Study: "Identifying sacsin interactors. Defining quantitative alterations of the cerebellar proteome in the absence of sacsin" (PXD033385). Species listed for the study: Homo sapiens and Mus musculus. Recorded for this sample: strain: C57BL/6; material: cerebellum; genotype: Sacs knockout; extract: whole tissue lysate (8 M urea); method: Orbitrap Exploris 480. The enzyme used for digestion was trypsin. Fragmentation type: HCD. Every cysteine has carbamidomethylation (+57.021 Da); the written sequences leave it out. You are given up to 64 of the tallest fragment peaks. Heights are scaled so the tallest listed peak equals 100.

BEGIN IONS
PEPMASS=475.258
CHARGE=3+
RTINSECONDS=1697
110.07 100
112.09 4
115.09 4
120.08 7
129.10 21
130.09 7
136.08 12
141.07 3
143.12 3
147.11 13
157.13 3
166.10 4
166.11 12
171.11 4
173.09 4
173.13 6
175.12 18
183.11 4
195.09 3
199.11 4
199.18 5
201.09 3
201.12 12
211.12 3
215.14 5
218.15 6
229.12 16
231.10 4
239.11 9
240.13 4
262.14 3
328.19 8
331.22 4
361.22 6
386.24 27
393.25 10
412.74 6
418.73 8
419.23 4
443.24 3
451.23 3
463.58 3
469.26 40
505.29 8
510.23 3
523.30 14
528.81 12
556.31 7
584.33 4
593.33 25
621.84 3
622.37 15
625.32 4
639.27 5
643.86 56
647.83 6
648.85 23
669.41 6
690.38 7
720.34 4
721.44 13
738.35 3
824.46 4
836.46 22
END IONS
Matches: {"HTEAAEVLLERR": 0.99}
Mods: none; Formula: C60H102N20O20; Backbone bonds with an ion: 7 of 11; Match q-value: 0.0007; Precursor neutral mass: 1422.752 Da
Ions assigned: {"175.12": "y1+ +R", "331.22": "y2+ +R", "166.11": "y2++", "393.25": "y6++", "528.81": "y9++ +AAE", "593.33": "y10++ +E", "643.86": "y11++ +T", "239.11": "b2+ +HT", "510.23": "b5+ +EAA", "639.27": "b6+ +E", "443.24": "y3-NH3+", "556.31": "y4-NH3+", "669.41": "y5-NH3+", "584.33": "y10-H2O++", "211.12": "a2+", "469.26": "p-H2O+++", "173.09": "internal-EA-CO", "201.09": "internal-EA", "201.12": "internal-EV-CO", "229.12": "internal-EV", "231.10": "internal-TE", "110.07": "H immonium", "112.09": "R-NH3 immonium"}